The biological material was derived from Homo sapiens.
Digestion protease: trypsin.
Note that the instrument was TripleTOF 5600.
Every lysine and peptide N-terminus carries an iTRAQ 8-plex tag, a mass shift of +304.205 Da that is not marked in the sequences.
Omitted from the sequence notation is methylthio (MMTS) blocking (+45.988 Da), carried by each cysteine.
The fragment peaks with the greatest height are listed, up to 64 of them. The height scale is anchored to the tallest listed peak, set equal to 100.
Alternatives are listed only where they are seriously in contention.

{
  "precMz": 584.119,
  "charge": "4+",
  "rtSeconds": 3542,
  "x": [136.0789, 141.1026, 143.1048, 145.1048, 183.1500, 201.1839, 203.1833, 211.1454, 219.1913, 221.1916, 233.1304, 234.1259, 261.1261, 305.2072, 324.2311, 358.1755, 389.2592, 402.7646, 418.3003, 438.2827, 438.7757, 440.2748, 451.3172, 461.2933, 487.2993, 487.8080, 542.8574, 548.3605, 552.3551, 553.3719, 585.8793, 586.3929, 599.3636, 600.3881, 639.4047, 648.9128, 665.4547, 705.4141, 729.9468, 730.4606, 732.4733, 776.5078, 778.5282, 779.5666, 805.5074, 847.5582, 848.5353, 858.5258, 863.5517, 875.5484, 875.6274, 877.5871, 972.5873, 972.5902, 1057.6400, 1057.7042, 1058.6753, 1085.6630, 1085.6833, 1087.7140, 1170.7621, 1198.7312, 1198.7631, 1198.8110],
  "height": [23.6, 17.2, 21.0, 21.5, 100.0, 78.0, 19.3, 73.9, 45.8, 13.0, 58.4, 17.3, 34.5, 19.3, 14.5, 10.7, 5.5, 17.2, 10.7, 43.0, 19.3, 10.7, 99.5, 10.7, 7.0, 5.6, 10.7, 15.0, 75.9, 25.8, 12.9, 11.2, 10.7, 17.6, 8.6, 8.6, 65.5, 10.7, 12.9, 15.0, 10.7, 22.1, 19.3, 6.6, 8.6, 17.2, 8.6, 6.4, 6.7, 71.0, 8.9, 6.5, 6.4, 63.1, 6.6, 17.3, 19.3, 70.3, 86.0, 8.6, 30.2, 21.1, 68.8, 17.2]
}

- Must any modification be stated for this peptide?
  No, none.

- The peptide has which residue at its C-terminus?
  That is lysine (K).

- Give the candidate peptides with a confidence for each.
  1. RFPVAPLIPYPLITK, 99%

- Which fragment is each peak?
  y1 at 451.32, y2 at 552.36, y3 at 665.45, y4 at 778.53, y13++ at 863.55, b5 at 875.55, b6 at 972.59, b7 at 1085.68, b8 at 1198.76, b10++ at 729.95, b5-NH3 at 858.53, b9-H2O++ at 639.40, internal PLI at 324.23, internal PYP at 358.18

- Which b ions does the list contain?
  b5, b6, b7, b8 and b10.

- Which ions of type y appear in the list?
  y1, y2, y3, y4 and y13.

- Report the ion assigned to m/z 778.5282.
  The peak at m/z 778.5282 comes from y4, that is, the last 4 residues (LITK), charge 1+.

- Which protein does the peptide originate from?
  RNA-binding protein 25 (RBM25, P49756), residues 247 to 261.